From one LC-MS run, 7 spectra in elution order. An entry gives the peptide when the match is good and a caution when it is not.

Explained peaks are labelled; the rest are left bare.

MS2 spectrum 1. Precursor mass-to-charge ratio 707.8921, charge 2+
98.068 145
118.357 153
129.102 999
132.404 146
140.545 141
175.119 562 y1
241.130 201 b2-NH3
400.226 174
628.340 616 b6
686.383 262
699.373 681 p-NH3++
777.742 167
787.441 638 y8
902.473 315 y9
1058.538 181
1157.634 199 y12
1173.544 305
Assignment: TRLAADVGKAGAER, probable, 90%
Mass error: +0.6 ppm

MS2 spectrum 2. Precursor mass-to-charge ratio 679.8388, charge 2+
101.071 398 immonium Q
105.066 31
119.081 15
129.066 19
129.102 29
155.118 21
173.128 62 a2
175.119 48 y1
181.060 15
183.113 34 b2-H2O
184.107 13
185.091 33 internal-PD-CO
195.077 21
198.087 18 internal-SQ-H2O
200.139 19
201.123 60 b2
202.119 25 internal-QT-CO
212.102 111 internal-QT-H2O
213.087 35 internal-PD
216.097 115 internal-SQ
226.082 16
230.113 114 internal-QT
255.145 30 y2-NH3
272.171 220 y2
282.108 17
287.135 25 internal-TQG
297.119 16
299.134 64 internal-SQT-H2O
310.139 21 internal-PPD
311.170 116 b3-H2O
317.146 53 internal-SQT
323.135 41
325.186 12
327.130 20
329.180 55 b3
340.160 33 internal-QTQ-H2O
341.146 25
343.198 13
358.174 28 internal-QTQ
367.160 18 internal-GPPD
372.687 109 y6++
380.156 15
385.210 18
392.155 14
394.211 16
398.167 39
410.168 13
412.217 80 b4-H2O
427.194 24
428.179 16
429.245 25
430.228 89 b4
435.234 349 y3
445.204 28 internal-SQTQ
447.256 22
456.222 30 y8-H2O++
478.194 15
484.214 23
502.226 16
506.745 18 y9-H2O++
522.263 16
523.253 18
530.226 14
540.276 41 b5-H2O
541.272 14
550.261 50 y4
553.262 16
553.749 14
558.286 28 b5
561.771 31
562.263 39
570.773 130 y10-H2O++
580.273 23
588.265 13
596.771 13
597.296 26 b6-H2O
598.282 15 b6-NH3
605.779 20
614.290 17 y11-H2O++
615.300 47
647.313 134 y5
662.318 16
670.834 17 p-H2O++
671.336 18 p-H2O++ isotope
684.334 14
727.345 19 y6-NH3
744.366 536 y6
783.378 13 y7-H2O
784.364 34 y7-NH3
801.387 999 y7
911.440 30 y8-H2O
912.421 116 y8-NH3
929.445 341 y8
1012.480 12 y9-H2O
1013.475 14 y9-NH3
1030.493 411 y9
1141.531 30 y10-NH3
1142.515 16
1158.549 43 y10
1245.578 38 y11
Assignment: LSQTQGPPDYPR, secure, 99%
Mass error: +0.3 ppm
Protein match: Large ribosomal subunit protein mL49 (MRPL49, Q13405)
Protein's organism: Homo sapiens

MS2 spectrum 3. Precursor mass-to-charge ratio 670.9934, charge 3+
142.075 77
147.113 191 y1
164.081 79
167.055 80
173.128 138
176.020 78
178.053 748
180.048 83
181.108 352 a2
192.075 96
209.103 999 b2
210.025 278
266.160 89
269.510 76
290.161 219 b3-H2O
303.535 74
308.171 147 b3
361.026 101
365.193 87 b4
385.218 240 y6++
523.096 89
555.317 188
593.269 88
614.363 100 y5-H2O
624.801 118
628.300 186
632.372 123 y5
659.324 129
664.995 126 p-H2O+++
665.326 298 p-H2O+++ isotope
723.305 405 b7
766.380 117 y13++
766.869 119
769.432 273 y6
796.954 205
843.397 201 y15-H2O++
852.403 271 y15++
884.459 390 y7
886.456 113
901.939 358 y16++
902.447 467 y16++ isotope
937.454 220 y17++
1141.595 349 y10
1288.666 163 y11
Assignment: HAVGN[Deamidated]NEFGTVDHERLSK, uncertain, 60% or HAVGNN[Deamidated]EFGTVDHERLSK, outside chance, 35%
Localization is not certain.
Protein match: [Pyruvate dehydrogenase [acetyl-transferring]]-phosphatase 1, mitochondrial (PDP1, Q9P0J1)
Protein's organism: Homo sapiens

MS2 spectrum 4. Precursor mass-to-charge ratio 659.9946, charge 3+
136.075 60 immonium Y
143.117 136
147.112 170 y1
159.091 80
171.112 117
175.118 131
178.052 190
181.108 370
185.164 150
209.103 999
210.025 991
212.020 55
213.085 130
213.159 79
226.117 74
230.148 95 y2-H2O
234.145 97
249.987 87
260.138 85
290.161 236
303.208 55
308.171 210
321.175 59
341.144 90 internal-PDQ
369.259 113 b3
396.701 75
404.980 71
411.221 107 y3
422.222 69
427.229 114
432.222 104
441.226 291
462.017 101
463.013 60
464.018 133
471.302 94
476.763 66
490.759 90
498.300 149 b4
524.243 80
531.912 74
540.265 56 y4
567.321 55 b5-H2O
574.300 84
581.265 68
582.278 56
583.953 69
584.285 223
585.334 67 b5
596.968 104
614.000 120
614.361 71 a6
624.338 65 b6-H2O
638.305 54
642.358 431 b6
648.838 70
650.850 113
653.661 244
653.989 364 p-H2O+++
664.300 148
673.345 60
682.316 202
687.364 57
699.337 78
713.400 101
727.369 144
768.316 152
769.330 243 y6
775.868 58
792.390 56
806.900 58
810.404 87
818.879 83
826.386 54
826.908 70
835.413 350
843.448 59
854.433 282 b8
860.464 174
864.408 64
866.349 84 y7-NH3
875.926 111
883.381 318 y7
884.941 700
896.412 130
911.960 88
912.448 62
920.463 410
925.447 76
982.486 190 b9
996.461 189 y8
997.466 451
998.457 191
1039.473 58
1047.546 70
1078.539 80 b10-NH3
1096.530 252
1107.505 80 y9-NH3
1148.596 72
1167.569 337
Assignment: RVIESGPDQLNDNEYTK, probable, 90%
Mass error: +9.1 ppm

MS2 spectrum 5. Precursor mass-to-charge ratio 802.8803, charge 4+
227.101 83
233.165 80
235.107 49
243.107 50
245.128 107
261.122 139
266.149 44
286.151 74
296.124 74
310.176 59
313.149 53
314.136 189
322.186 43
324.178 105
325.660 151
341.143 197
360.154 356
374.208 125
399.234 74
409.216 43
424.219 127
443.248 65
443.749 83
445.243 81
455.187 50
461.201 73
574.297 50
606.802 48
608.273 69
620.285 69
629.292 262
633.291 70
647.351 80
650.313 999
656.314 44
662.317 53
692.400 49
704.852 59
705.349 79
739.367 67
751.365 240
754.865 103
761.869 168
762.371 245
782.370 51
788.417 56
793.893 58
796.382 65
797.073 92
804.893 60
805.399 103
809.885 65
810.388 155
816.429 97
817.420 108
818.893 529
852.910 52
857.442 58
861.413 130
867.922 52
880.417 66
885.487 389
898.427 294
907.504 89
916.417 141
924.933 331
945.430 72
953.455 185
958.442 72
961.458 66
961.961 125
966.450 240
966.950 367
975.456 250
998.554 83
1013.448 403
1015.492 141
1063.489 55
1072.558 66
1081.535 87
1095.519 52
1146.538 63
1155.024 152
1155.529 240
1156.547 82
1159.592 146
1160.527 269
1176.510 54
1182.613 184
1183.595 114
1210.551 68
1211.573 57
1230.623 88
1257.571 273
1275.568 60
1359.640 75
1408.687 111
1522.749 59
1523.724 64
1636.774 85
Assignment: unassigned

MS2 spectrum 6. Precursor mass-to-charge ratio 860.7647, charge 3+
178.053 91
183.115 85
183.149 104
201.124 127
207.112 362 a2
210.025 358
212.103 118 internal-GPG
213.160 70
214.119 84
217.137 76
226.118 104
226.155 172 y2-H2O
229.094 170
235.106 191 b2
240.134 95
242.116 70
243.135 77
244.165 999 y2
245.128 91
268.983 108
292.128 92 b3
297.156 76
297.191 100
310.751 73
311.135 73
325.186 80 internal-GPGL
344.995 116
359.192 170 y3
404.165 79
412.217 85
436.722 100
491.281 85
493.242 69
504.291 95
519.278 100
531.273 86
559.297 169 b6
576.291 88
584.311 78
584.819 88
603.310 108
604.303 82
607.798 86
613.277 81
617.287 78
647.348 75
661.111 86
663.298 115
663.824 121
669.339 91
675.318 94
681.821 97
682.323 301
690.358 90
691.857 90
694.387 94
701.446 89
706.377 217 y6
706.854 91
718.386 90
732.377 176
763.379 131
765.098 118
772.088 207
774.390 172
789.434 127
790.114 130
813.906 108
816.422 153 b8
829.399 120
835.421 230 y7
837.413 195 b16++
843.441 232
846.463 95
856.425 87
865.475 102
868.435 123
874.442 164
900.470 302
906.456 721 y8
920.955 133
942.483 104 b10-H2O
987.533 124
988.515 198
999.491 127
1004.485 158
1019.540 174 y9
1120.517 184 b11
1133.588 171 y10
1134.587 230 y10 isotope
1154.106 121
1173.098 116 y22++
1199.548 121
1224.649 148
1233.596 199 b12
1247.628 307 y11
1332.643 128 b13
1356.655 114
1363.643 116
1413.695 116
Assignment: AYGPGLEKSGC[Carbamidomethyl]IVNNLAEFTVDPK via the M+1 peak, secure, 99%
Protein match: Filamin-B (FLNB, O75369)
Protein's organism: Homo sapiens

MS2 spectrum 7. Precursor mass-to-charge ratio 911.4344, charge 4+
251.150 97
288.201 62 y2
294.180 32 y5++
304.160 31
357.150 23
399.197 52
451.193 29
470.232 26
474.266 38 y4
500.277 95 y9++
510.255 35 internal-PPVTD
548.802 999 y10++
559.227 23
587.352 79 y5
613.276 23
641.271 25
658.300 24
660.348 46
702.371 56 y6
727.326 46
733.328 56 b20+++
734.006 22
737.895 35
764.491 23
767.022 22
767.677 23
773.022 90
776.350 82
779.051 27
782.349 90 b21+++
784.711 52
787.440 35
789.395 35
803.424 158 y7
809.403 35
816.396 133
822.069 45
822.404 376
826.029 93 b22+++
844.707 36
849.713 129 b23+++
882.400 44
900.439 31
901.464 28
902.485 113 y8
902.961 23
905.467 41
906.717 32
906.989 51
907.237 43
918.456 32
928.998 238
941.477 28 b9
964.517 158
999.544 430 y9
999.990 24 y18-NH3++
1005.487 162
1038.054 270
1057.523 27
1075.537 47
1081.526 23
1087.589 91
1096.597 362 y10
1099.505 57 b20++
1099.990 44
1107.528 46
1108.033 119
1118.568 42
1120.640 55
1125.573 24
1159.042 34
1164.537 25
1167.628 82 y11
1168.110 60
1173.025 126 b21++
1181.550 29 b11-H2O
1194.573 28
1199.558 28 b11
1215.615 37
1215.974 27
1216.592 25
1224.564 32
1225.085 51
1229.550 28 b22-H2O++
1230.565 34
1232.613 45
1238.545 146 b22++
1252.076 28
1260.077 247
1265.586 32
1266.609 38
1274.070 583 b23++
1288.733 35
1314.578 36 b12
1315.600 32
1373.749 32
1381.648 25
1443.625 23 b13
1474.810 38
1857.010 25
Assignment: ATSLGRPEEEEDELAHRCSSFMAPPVTDLGELR, probable, 90%
Mass error: -0.1 ppm
Protein match: Oxygen-dependent coproporphyrinogen-III oxidase, mitochondrial (CPOX, P36551)
Protein's organism: Homo sapiens

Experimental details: The study's record names Homo sapiens and Mus musculus. The digest was prepared with trypsin. The instrument in this experiment was Q Exactive.